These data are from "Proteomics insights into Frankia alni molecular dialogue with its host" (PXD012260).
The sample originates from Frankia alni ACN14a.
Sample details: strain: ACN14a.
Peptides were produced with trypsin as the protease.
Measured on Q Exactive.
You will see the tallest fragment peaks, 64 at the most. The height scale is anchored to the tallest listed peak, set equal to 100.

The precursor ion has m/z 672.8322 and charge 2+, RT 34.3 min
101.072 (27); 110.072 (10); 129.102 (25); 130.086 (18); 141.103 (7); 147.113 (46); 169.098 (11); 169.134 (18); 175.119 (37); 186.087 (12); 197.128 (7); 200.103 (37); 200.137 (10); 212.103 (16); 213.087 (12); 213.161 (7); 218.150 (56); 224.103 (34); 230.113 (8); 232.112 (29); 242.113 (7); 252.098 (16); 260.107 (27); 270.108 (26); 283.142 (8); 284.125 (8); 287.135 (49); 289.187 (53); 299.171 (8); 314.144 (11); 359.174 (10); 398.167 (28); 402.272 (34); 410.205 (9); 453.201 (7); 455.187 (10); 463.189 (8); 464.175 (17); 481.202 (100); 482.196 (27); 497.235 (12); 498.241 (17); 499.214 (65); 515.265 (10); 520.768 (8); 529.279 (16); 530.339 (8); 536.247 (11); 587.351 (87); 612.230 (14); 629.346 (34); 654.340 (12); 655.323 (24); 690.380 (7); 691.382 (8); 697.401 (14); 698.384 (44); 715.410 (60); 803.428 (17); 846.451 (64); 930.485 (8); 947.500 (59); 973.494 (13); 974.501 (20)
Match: (-17.03)-QSAQTMQGQLAAK
Match confidence: high, 99%
Alternative assignments: none
Monoisotopic mass: 1343.6503 Da
Explained intensity: 68%
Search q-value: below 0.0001
Source protein: Tellurium resistance protein (FRAAL4961, Q0RFY7)
Taxon: Frankia alni
Neutral mass: 1343.650 Da
Order not shown by the fragments: Q1-A3, G8-Q9
Peak annotations: 101.072 is imm Q | 129.102 is y1-H2O | 130.086 is y1-NH3 | 147.113 is y1 | 186.087 is QG internal | 200.103 is AQ internal | 212.103 is QT-H2O internal | 218.150 is y2 | 230.113 is QT internal | 232.112 is MQ-CO internal | 242.113 is a3 | 252.098 is b3-H2O | 260.107 is MQ internal | 270.108 is b3 | 287.135 is SAQ internal | 289.187 is y3 | 299.171 is GQL internal | 314.144 is QGQ internal | 398.167 is b4 | 402.272 is y4 | 481.202 is b5-H2O | 499.214 is b5 | 529.279 is y10-H2O++ | 587.351 is y6 | 698.384 is y7-NH3 | 715.410 is y7 | 846.451 is y8 | 947.500 is y9